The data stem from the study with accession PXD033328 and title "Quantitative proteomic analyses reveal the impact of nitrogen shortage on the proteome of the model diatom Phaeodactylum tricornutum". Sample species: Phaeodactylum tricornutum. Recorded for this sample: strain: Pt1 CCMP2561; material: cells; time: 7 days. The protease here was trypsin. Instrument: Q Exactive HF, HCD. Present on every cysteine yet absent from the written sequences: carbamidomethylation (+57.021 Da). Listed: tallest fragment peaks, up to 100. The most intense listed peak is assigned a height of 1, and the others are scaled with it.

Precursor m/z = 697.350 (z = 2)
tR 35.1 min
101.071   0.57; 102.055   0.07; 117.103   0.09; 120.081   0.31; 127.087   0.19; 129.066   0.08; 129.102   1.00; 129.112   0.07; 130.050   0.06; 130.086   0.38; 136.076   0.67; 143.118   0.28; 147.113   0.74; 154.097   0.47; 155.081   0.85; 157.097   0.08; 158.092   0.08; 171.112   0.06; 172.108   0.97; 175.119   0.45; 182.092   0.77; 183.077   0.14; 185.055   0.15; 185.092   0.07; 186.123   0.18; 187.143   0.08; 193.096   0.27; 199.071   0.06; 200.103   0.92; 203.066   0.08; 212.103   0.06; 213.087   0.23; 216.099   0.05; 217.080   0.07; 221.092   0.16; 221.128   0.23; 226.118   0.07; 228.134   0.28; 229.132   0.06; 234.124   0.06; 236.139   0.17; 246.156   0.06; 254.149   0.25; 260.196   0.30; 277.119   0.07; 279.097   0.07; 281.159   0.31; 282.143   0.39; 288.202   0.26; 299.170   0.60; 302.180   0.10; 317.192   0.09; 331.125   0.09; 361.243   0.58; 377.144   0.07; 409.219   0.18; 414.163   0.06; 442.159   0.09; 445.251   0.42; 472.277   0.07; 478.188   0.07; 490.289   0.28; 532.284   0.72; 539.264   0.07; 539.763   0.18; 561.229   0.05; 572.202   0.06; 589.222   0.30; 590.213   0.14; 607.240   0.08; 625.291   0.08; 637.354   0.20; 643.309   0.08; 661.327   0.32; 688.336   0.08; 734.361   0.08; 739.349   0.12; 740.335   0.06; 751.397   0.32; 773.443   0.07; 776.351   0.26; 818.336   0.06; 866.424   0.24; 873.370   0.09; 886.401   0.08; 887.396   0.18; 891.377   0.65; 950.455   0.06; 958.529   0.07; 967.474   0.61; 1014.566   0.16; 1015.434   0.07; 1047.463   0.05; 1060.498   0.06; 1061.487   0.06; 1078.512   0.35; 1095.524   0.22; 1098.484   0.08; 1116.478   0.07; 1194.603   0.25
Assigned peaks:
  147.11 y1 +K
  260.20 y2 +L
  361.24 y3 +T
  490.29 y4 +E
  637.35 y5 +F
  751.40 y6 +N
  866.42 y7 +D
  967.47 y8 +T
  1095.52 y9 +Q
  1194.60 y10 +V
  200.10 b2 +QA
  299.17 b3 +V
  643.31 b6 +QTD
  129.10 y1-H2O
  130.09 y1-NH3
  472.28 y4-H2O
  734.36 y6-NH3
  950.46 y8-NH3
  1078.51 y9-NH3
  539.26 y9-H2O^2+
  539.76 y9-NH3^2+
  182.09 b2-H2O
  183.08 b2-NH3
  281.16 b3-H2O
  282.14 b3-NH3
  409.22 b4-H2O
  625.29 b6-H2O
  886.40 b8-H2O
  887.40 b8-NH3
  1015.43 b9-H2O
  101.07 a1
  172.11 a2
  688.34 precursor-H2O^2+
  143.12 internal-AV-CO
  171.11 internal-AV
  199.07 internal-TD-H2O
  217.08 internal-TD
  228.13 internal-VQ
  277.12 internal-FE
  331.13 internal-TDN
  377.14 internal-DNF
  102.06 imm(E)
  120.08 imm(F)
Candidate: QAVQTDNFETLK
Match probability: 99%
PTMs: none
Molecular formula: C60H96N16O22
Monoisotopic mass: 1392.6885 Da
Explained intensity: 56%
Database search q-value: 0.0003
Protein match: Chaperone protein dnaK (dnaK, A0T0H7)
Protein positions: 569-580
Organism: Phaeodactylum tricornutum
Residues whose order the peaks leave open: Q1-A2
Further peaks fit a co-eluting peptide: GKYDQYGLDGVDDESGAAAR (3+, m/z 696.31): y1 175.12, b2 186.12, y2 246.16, y3 317.19, y5 445.25, y6 532.28, y7 661.33, y8 776.35, y9 891.38, y11 1047.46